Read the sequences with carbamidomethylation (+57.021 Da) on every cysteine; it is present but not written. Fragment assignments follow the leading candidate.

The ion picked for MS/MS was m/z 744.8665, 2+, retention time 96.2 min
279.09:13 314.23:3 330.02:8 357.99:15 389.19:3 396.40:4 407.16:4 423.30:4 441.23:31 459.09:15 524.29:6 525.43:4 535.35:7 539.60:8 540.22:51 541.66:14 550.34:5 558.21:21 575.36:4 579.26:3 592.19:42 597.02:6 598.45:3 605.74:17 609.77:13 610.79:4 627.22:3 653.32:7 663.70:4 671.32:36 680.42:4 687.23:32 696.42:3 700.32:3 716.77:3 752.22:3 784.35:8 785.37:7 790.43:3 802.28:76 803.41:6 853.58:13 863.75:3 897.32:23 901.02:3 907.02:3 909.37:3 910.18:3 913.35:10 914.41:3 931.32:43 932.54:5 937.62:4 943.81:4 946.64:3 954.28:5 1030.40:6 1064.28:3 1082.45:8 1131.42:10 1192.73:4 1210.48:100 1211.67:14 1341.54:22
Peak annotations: 279.09 [y2], 407.16 [y3], 592.19 [y5], 802.28 [y7], 931.32 [y8], 1030.40 [y9], 1131.42 [y10], 680.42 [y12²⁺], 357.99 [b3], 459.09 [b4], 558.21 [b5], 687.23 [b6], 897.32 [b8], 954.28 [b9], 1082.45 [b10], 541.66 [b10²⁺], 1210.48 [b11], 605.74 [b11²⁺], 1341.54 [b12], 913.35 [y8-H2O], 540.22 [b5-H2O], 330.02 [a3], 671.32 [b12²⁺ or y12-H2O²⁺], 803.41 [y7+i], 914.41 [y8-H2O+i], 1211.67 [b11+i]
Peptide call: [+42.0106]-SDITVEPIGKQME
Probability correct: 99%
Other possibilities: none found
Modifications: acetylation on the N-terminus
Share of listed intensity explained: 75%
Taxon: Schizosaccharomyces pombe
Measured neutral mass: 1487.718 Da
Order not fixed by the main ion series: D2-I3, P7-I8

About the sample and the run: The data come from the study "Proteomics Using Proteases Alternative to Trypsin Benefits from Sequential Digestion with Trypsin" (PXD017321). Sample organism: Schizosaccharomyces pombe OY26. Mass spectrometer LTQ Orbitrap Elite, fragmentation CID. MS2 resolution: low (0.5 m/z tolerance).